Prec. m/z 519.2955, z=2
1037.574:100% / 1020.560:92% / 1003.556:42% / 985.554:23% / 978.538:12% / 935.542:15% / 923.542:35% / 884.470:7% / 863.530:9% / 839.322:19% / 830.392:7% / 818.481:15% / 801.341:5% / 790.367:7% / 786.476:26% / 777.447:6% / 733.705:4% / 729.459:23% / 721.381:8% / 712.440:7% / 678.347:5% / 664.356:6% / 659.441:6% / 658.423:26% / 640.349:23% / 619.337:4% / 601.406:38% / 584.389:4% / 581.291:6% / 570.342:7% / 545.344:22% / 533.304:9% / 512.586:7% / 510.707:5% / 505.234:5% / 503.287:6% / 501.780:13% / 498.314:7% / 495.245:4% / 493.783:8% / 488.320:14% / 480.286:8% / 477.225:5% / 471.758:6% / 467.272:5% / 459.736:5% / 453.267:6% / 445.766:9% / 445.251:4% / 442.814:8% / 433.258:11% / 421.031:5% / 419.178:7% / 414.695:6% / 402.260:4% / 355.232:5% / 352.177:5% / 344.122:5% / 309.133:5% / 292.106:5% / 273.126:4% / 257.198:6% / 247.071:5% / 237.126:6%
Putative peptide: NH[+57.0215]QLIVTR
Estimated probability: 0.80
Lower-ranked matches: [+57.0215]-NHQLIVTR 0.10
Protein: Inter-alpha-trypsin inhibitor heavy chain H3 (ITIH3, Q06033)
Precursor neutral mass: 1036.576 Da
Assignments (best match): y4 (488.32), y5 (601.41), y6 (729.46), y7 (923.54), b2 (309.13), y6-NH3 (712.44), y7-H2O^2 (453.27), b2-NH3 (292.11), b3-H2O (419.18)

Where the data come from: Biological source: Homo sapiens. Proteins were proteolysed with trypsin. Mass spectrometer: maXis.